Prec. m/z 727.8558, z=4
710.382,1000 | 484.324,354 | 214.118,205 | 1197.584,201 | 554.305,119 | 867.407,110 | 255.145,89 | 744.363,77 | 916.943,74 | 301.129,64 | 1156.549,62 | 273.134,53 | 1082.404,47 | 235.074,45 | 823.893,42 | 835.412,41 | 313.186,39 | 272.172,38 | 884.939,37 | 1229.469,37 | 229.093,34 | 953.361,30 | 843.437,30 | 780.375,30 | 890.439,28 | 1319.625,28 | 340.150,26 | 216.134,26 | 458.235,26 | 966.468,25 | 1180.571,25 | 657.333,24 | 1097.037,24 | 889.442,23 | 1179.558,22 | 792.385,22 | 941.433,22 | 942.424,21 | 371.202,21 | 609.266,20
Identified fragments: 371.202 (y3 +SHK), 458.235 (y4 +S), 657.333 (y6 +AQ), 744.363 (y7 +S), 843.437 (y8 +V), 1197.584 (y11 +PEQ), 780.375 (y14++ +M[+15.9949]SK), 823.893 (y15++ +S), 867.407 (y16++ +S), 916.943 (y17++ +V), 966.468 (y18++ +V), 214.118 (b2 +VN), 313.186 (b3 +V), 835.412 (y16-CH4SO++), 884.939 (y17-CH4SO++)
Matches: {"VNVTTNSSSSVVSSM[+15.9949]SKPEQVSAQSSHK": "very strong, 99%"}
Formula: C117H198N36O48S; Calculated mass: 2907.3880 Da; Bond coverage: 13 of 27; Protein: Lysophospholipase NTE1 (NTE1, Q04958); Location: 848-875; Taxon: Saccharomyces cerevisiae; Stretches of unproven order: V1-N2, T4-S10, M15-K17, P18-Q20, A23-Q24, S26-K28

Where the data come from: Origin (species): Saccharomyces cerevisiae. Experimental condition: material: purified Dot1p protein (gel band). Protease: trypsin. MS instrument: Q Exactive HF.